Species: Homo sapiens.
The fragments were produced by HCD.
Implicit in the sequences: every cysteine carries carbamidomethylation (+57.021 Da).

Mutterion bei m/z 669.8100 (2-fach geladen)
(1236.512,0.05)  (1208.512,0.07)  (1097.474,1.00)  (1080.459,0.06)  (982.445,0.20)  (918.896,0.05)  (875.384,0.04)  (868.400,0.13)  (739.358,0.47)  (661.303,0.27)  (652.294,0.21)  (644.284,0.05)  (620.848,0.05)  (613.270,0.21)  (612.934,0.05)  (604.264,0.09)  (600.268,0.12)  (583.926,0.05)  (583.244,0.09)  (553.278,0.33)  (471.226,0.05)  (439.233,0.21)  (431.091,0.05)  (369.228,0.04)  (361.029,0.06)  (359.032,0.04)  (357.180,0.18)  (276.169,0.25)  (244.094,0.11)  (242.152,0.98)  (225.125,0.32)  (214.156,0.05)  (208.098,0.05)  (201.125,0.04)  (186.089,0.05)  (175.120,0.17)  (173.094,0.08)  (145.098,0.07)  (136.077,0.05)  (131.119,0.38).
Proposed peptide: LQDNEWNYTR
Chance of being right: 99%
Modified residues: none; Chemical formula: C58H83N17O20; Calculated mass: 1337.6000 Da; Error: +4.0 ppm; Explained intensity: 78%; From protein: Nuclear RNA export factor 2 (NXF2, Q9GZY0); Position in protein: 594-603; Order not fixed by the main ion series: none
Peak labels:
136.077	imm Y
175.120	y1
214.156	a2
225.125	b2-NH3
242.152	b2
244.094	internal QD
276.169	y2
357.180	b3
439.233	y3
471.226	b4
553.278	y4
583.244	b5-NH3
600.268	b5
604.264	y9-H2O++
613.270	y9++
661.303	precursor-NH3++
739.358	y5
868.400	y6
982.445	y7
1097.474	y8
1208.512	y9-NH3